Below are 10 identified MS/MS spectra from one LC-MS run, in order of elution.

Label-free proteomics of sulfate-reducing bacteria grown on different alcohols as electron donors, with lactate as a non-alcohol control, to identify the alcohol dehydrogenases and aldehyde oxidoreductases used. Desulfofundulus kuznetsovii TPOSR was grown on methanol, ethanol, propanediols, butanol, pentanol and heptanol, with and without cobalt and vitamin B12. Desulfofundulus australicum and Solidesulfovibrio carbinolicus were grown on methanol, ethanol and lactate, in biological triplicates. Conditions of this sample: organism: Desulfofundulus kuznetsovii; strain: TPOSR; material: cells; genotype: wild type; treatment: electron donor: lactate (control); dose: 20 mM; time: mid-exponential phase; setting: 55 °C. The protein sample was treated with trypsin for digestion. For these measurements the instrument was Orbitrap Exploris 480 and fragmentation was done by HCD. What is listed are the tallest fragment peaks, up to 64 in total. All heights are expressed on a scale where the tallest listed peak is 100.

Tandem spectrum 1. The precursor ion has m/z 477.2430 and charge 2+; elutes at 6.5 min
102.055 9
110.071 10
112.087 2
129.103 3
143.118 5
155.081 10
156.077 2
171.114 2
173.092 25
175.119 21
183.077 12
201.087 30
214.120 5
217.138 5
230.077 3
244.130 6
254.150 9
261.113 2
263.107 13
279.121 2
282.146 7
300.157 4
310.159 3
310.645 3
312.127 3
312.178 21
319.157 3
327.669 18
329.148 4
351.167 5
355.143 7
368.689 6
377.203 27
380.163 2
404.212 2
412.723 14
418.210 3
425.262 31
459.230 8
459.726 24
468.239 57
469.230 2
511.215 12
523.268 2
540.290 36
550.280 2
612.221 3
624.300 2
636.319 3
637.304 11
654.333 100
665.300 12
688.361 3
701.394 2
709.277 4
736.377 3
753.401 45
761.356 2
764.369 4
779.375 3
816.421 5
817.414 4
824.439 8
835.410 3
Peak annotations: 175.119 y1; 312.178 y2; 425.262 y3; 540.290 y4; 654.333 y5; 327.669 y5^2+; 753.401 y6; 377.203 y6^2+; 824.439 y7; 412.723 y7^2+; 201.087 b2; 300.157 b3; 779.375 b7; 523.268 y4-NH3; 636.319 y5-H2O; 637.304 y5-NH3; 319.157 y5-NH3^2+; 736.377 y6-NH3; 368.689 y6-NH3^2+; 404.212 y7-NH3^2+; 183.077 b2-H2O; 282.146 b3-H2O; 511.215 b5-H2O; 624.300 b6-H2O; 761.356 b7-H2O; 102.055 a1; 173.092 a2; 468.239 parent-H2O^2+; 143.118 internal AV-CO; 171.114 internal AV; 214.120 internal VN; 230.077 internal ND; 329.148 internal VND; 110.071 imm(H); 112.087 imm(R-NH3)
Leading candidate: EAVNDLHR 99%
Monoisotopic mass: 952.4726 Da | Cleavages seen: 7 of 7 | Neutral mass: 952.471 Da

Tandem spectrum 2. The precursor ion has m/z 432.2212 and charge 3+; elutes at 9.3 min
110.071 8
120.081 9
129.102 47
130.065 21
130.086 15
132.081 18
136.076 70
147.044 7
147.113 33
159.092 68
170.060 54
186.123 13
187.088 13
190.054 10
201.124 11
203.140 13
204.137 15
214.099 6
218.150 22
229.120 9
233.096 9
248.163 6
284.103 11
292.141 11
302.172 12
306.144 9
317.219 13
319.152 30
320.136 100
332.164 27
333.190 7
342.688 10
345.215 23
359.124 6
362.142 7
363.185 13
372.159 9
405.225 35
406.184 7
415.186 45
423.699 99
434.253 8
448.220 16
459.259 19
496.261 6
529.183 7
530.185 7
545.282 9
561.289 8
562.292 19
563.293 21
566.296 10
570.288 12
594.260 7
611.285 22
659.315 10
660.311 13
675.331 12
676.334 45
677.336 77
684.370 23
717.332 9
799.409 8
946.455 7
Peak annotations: 147.113 y1; 248.163 y2; 345.215 y3; 459.259 y4; 684.370 y6; 342.688 y6^2+; 799.409 y7; 333.190 b3; 496.261 b4; 611.285 b5; 306.144 b5^2+; 129.102 y1-H2O; 130.086 y1-NH3; 570.288 y5-NH3; 187.088 b2-H2O; 594.260 b5-NH3; 120.081 imm(F); 136.076 imm(Y)
Leading candidate: FGKYDPQNPTK 99%
Monoisotopic mass: 1293.6354 Da | Cleavages seen: 7 of 10 | Neutral mass: 1293.642 Da

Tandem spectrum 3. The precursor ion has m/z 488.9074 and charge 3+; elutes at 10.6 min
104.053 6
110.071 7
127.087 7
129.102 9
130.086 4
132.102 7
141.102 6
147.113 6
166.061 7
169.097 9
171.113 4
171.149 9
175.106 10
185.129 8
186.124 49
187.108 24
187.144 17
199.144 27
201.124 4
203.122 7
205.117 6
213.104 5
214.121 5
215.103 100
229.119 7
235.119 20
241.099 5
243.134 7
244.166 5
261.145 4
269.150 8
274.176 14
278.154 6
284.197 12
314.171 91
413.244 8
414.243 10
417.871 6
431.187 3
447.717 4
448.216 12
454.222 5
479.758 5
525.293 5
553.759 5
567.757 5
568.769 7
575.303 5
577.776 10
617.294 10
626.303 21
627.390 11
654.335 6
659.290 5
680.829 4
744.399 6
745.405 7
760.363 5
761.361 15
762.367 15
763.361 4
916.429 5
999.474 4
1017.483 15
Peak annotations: 147.113 y1; 916.429 y7; 1017.483 y8; 577.776 y9^2+; 626.303 y10^2+; 417.871 y10^3+; 214.121 b2; 129.102 y1-H2O; 130.086 y1-NH3; 575.303 y4-H2O; 999.474 y8-H2O; 568.769 y9-H2O^2+; 617.294 y10-H2O^2+; 186.124 a2; 659.290 internal PHTGHE; 104.053 imm(M); 110.071 imm(H)
Leading candidate: NVPHTGHEWLM[+15.9949]K 85%
Monoisotopic mass: 1463.6980 Da | Cleavages seen: 5 of 11 | Neutral mass: 1463.700 Da

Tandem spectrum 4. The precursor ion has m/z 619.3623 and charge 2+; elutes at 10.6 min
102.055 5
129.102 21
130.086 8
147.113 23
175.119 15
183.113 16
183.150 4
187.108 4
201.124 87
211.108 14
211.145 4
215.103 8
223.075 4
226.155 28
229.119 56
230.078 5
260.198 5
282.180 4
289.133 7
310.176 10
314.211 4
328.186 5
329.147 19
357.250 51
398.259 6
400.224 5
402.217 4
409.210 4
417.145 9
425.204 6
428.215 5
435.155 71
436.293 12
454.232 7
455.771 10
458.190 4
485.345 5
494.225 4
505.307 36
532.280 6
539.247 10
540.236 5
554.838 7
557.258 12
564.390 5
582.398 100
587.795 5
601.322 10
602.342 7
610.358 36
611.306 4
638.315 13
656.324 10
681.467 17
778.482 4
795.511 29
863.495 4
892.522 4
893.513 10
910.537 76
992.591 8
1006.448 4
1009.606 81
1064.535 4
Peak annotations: 147.113 y1; 260.198 y2; 357.250 y3; 485.345 y4; 582.398 y5; 681.467 y6; 795.511 y7; 398.259 y7^2+; 910.537 y8; 455.771 y8^2+; 1009.606 y9; 505.307 y9^2+; 554.838 y10^2+; 229.119 b2; 328.186 b3; 557.258 b5; 656.324 b6; 129.102 y1-H2O; 130.086 y1-NH3; 778.482 y7-NH3; 892.522 y8-H2O; 893.513 y8-NH3; 211.108 b2-H2O; 310.176 b3-H2O; 425.204 b4-H2O; 539.247 b5-H2O; 540.236 b5-NH3; 638.315 b6-H2O; 102.055 a1; 201.124 a2; 610.358 parent-H2O^2+; 183.150 internal PI-CO; 187.108 internal VD-CO; 211.145 internal PI; 215.103 internal VD; 226.155 internal PK; 230.078 internal DN; 329.147 internal VDN; 428.215 internal VVDN; 436.293 internal PKPI
Leading candidate: EVVDNVPKPIK 99%
Monoisotopic mass: 1236.7078 Da | Cleavages seen: 10 of 10 | Neutral mass: 1236.710 Da

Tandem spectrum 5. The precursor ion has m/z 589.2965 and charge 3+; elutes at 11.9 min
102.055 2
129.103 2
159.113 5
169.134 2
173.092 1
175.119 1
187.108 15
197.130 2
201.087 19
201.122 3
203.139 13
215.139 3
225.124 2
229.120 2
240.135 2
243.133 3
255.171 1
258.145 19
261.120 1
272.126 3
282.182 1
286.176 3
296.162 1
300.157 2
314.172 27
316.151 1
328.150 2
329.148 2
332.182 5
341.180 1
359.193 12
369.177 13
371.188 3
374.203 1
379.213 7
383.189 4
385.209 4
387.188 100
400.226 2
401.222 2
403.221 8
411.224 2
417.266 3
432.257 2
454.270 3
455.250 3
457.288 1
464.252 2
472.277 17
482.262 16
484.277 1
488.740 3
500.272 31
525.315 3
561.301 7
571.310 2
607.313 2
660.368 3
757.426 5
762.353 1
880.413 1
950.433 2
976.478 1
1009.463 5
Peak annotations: 175.119 y1; 432.257 y4; 561.301 y5; 660.368 y6; 757.426 y7; 379.213 y7^2+; 607.313 b5; 880.413 b8; 1009.463 b9; 102.055 imm(E)
Leading candidate: LNEHLESGEPVEGTVR 90%
Monoisotopic mass: 1764.8642 Da | Cleavages seen: 7 of 15 | Neutral mass: 1764.868 Da

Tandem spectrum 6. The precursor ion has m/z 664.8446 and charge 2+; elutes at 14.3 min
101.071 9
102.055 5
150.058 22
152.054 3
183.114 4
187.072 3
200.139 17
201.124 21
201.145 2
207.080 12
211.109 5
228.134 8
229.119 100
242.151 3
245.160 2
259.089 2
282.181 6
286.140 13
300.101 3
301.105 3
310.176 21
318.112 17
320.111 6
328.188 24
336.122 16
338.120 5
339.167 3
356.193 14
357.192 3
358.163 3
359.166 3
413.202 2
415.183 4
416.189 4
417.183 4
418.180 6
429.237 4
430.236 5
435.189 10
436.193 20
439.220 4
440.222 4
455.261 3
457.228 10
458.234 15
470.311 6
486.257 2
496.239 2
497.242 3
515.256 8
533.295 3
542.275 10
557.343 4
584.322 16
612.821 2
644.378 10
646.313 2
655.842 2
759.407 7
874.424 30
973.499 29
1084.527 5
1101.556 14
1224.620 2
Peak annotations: 470.311 y4; 557.343 y5; 644.378 y6; 759.407 y7; 874.424 y8; 973.499 y9; 1101.556 y10; 228.134 b2; 356.193 b3; 455.261 b4; 1084.527 y10-NH3; 542.275 y10-H2O^2+; 211.109 b2-NH3; 339.167 b3-NH3; 200.139 a2; 655.842 parent-H2O^2+; 101.071 imm(Q); 201.145 a2 13C
Leading candidate: NLQVDDSSPVVR 99%
Monoisotopic mass: 1327.6732 Da | Cleavages seen: 7 of 11 | Neutral mass: 1327.675 Da

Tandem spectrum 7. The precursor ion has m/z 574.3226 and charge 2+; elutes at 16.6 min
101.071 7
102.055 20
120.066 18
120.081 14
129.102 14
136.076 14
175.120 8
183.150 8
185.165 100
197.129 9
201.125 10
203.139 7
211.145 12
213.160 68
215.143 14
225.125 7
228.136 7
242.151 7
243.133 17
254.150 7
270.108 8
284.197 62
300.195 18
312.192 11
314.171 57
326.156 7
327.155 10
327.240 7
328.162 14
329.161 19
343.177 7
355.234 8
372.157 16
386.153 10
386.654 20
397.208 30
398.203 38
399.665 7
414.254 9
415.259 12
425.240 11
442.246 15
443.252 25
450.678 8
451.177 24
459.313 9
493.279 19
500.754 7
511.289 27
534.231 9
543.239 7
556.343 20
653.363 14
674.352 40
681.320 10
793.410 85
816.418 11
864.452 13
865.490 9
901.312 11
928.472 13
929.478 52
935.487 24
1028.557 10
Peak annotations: 120.066 y1; 793.410 y7; 397.208 y7^2+; 864.452 y8; 935.487 y9; 213.160 b2; 284.197 b3; 355.234 b4; 102.055 y1-H2O; 185.165 a2; 327.240 a4; 242.151 internal VAA; 270.108 internal PGD; 398.203 internal PGDK; 511.289 internal PGDKL; 674.352 internal PGDKLY; 136.076 imm(Y)
Leading candidate: LVAAPGDKLYT 90%
Monoisotopic mass: 1146.6285 Da | Cleavages seen: 4 of 10 | Neutral mass: 1146.631 Da

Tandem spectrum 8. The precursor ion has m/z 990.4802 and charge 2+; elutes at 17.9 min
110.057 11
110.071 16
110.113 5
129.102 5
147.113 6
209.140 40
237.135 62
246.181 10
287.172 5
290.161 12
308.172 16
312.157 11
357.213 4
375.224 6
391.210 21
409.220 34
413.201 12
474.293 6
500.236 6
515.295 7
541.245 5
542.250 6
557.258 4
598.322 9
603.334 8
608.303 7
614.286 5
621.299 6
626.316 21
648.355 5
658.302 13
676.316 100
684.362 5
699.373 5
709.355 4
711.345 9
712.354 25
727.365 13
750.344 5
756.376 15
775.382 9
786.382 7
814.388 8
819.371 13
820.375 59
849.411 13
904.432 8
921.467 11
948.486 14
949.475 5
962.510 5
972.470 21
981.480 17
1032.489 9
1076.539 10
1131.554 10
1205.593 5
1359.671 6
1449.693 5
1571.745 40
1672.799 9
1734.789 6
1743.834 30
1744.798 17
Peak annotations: 147.113 y1; 246.181 y2; 375.224 y3; 474.293 y4; 603.334 y5; 775.382 y7; 904.432 y8; 1032.489 y9; 1131.554 y10; 1359.671 y12; 1571.745 y14; 786.382 y14^2+; 1672.799 y15; 1743.834 y16; 237.135 b2; 308.172 b3; 409.220 b4; 621.299 b6; 750.344 b7; 849.411 b8; 948.486 b9; 1076.539 b10; 1205.593 b11; 1734.789 b16; 129.102 y1-H2O; 357.213 y3-H2O; 290.161 b3-H2O; 391.210 b4-H2O; 209.140 a2; 981.480 parent-H2O^2+; 110.071 imm(H)
Leading candidate: HVATPDEVVQEGDEVEVK 99%
Monoisotopic mass: 1978.9484 Da | Cleavages seen: 14 of 17 | Neutral mass: 1978.946 Da

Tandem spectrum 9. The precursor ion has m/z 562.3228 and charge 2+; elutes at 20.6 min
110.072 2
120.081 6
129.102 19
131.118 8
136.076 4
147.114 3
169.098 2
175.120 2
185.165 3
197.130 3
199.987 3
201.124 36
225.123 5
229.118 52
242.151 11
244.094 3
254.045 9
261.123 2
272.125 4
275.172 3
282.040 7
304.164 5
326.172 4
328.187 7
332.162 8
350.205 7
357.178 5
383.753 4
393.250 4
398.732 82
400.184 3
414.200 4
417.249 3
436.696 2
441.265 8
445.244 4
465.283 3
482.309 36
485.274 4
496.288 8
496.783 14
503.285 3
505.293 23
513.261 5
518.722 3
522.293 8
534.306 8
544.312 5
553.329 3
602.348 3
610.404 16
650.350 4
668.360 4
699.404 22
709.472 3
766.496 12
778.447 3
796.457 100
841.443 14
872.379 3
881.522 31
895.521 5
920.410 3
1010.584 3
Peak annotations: 147.114 y1; 275.172 y2; 503.285 y4; 602.348 y5; 699.404 y6; 350.205 y6^2+; 796.457 y7; 398.732 y7^2+; 895.521 y8; 229.118 b2; 328.187 b3; 522.293 b5; 129.102 y1-H2O; 485.274 y4-H2O; 778.447 y7-H2O; 201.124 a2; 197.130 internal VP; 357.178 internal VEQ; 393.250 internal VPPV; 650.350 internal PPVVEQ
Leading candidate: DLVPPVVEQK 99%
Monoisotopic mass: 1122.6285 Da | Cleavages seen: 7 of 9 | Neutral mass: 1122.631 Da

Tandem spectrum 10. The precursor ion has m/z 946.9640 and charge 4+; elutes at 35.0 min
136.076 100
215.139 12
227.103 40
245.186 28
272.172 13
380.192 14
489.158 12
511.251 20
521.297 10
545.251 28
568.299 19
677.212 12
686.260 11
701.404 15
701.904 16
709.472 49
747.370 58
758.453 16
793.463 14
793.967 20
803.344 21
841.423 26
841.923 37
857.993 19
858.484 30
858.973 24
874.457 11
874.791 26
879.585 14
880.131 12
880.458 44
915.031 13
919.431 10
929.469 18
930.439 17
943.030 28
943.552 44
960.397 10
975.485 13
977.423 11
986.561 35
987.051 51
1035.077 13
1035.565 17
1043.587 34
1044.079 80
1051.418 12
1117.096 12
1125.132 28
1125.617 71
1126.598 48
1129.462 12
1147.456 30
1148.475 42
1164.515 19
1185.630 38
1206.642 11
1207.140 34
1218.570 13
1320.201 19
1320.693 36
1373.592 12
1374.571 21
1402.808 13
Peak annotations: 272.172 y2; 709.472 y6; 879.585 y8; 701.404 y14^2+; 793.463 y16^2+; 857.993 y17^2+; 943.030 y19^2+; 1035.565 y21^2+; 1117.096 y22^2+; 874.791 y25^3+; 511.251 b6-NH3; 136.076 imm(Y); 701.904 y14^2+ 13C; 793.967 y16^2+ 13C
Leading candidate: QAGTLGM[+15.9949]SGDGGDPEYYNAGLEAIAAEGGHGIPVIKPR 90%
Monoisotopic mass: 3783.8163 Da | Cleavages seen: 10 of 37 | Neutral mass: 3783.827 Da